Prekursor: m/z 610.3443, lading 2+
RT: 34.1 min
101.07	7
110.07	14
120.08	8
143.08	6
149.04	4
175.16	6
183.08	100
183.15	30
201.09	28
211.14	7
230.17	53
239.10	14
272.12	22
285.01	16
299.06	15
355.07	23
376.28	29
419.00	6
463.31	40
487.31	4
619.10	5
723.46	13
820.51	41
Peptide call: (ac)-SAAQPIFSK(tmt), high
PTMs: acetylation on the N-terminus and a TMT 6/10/11-plex tag on K9; Chemical formula: C53[13C]4H91N12[15N]O16; Precursor mass error: -5.8 ppm; Matched intensity: 78%; Backbone bonds with an ion: 6 of 8; Precursor neutral mass: 1218.674 Da
Fragment assignments: y1 (376.28); y2 (463.31); y4 (723.46); y5 (820.51); b2 (201.09); b3 (272.12); b2-H2O (183.08); internal-AA (143.08); internal-PI-CO (183.15); internal-PI (211.14); immonium Q (101.07); immonium F (120.08); intact tag (230.17)

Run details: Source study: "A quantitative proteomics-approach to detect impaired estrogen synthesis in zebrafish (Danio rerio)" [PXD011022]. The specimen is from Danio rerio. Experimental condition: material: liver; time: 21 days exposure. Proteins were proteolysed with trypsin. Acquisition was done on Q Exactive.